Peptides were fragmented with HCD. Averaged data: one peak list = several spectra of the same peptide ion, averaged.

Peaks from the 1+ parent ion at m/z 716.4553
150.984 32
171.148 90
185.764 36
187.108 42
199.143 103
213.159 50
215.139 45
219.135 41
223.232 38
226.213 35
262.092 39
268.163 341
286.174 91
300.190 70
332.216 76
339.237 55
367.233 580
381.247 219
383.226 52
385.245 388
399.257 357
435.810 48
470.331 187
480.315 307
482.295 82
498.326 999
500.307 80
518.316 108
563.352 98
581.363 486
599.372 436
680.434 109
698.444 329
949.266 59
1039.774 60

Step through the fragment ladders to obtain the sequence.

The uncharged mass of the precursor at m/z 716.4553 (1+) is 715.448 Da.

Starting from water plus a proton (19.018), the y series reads from the C-terminus:
y2 219.135: +200.117 = a gap that fits L/I + S, or T + V (order open)
y3 332.216: +113.081 = L/I
y5 518.316: +186.100 = a gap that fits S + V (order open)
From the final y ion to the full peptide (MH+): 198.14 = a gap consistent with V + V

b series, read from the N-terminus, starting from a proton (1.007):
b2 199.143: +198.136 = a gap consistent with V + V
b3 286.174: +87.031 = S
b4 385.245: +99.071 = V
b5 498.326: +113.081 = L/I
b6 599.372: +101.046 = T
Taking water and the last b ion from MH+ leaves 99.07 = V

Reading, N- to C-terminus: (198.136 Da)SVLTV (unresolved stretches are given as masses). I and L are not distinguished.

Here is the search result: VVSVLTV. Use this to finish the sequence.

The gap of 198.136 is VV, calculated 198.137.
The peptide's calculated mass is 715.448 Da.

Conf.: 0.99
Fragment annotation: 171.148: a2 | 187.108: VS internal | 199.143: b2 | 213.159: VL internal | 215.139: LT internal | 219.135: y2 | 286.174: b3 | 300.190: SVL internal | 332.216: y3 | 367.233: b4-18 | 385.245: b4 | 399.257: VSVL internal | 470.331: a5 | 480.315: b5-18 | 498.326: b5 | 500.307: y5-18 | 518.316: y5 | 581.363: b6-18 | 599.372: b6 | 698.444: precursor-18